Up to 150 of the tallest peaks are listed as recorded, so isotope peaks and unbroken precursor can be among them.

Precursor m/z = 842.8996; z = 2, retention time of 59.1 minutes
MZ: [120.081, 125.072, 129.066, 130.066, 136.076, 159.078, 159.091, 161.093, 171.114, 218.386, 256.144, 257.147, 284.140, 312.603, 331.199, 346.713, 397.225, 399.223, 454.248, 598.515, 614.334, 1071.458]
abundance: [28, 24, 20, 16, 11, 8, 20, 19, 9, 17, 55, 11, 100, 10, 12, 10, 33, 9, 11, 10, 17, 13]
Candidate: SADGSNNNPTLPWLGAA
Confidence in the match: very likely, 90%
Mods: none; Chemical formula: C72H109N21O26; Theoretical neutral mass: 1683.7853 Da; Precursor error: -0.4 ppm; Share of listed intensity explained: 16%; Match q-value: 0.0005; Neutral mass: 1683.785 Da
Fragment ions: 161.093 y2 | 331.199 y4 | 614.334 y6 | 159.078 b2 | 159.091 immonium W

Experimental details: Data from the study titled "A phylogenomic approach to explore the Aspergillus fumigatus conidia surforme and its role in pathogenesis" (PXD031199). Sample conditions: material: conidial surface peptides (trypsin shaving); medium: potato dextrose agar. Peptides were produced with trypsin as the protease. Data were collected on Q Exactive HF.